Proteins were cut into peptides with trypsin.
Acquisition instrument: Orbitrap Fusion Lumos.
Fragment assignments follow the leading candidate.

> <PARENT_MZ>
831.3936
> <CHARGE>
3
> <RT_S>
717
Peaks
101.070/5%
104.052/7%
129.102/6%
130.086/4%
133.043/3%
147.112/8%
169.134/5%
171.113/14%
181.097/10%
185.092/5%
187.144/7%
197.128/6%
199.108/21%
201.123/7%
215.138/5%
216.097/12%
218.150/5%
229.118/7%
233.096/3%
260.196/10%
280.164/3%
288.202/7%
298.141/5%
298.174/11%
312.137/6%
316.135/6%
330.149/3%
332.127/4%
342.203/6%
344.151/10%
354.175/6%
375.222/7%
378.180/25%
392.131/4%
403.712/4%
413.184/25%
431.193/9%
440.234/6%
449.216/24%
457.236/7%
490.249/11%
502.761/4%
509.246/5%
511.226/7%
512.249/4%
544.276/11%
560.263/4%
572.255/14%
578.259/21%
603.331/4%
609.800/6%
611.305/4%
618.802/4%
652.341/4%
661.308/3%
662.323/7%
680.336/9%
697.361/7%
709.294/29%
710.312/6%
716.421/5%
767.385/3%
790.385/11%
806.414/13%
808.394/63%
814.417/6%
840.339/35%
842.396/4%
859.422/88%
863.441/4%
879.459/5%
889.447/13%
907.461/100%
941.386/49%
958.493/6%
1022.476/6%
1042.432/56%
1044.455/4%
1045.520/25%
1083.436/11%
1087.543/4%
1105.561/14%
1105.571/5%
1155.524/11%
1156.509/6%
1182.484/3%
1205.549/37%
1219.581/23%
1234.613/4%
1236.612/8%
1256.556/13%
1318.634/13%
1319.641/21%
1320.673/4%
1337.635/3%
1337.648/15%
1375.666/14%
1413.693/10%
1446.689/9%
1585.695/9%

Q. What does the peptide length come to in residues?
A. 23 residues long.

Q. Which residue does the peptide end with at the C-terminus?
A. Lysine, K.

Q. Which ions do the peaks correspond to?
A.
m/z 147.112: y1
m/z 218.150: y2
m/z 378.180: y3
m/z 449.216: y4
m/z 578.259: y5
m/z 709.294: y6
m/z 840.339: y7
m/z 941.386: y8
m/z 1042.432: y9
m/z 1155.524: y10
m/z 1256.556: y11
m/z 1585.695: y14
m/z 199.108: b2
m/z 298.174: b3
m/z 680.336: b7
m/z 808.394: b8
m/z 907.461: b9
m/z 502.761: b10++
m/z 1105.561: b11
m/z 1236.612: b12
m/z 618.802: b12++
m/z 1337.648: b13
m/z 1022.476: b19++
m/z 129.102: y1-H2O
m/z 130.086: y1-NH3
m/z 201.123: y2-NH3
m/z 181.097: b2-H2O
m/z 280.164: b3-H2O
m/z 662.323: b7-H2O
m/z 790.385: b8-H2O
m/z 889.447: b9-H2O
m/z 1087.543: b11-H2O
m/z 544.276: b11-H2O++
m/z 1219.581: b12-NH3
m/z 609.800: b12-H2O++
m/z 1319.641: b13-H2O
m/z 767.385: b15-H2O++
m/z 171.113: a2
m/z 652.341: a7
m/z 169.134: int. PV-CO
m/z 187.144: int. TL-CO
m/z 197.128: int. PV
m/z 215.138: int. TL
m/z 233.096: int. TM
m/z 312.137: int. PTM-H2O
m/z 330.149: int. PTM
m/z 332.127: int. MEA
m/z 392.131: int. MME
m/z 431.193: int. PTMT
m/z 101.070: imm(Q)
m/z 104.052: imm(M)
m/z 133.043: imm(C(cam))

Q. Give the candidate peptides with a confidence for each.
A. TPVTGSHQVPTMTLTTMMEAC[Carbamidomethyl]AK
P(correct): 0.99

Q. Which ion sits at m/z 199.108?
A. m/z 199.108: b2, the first 2 residues (TP), charge 1+.

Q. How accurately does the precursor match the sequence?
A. The theoretical value, m/z 831.3933, yields a relative error of +0.4 ppm.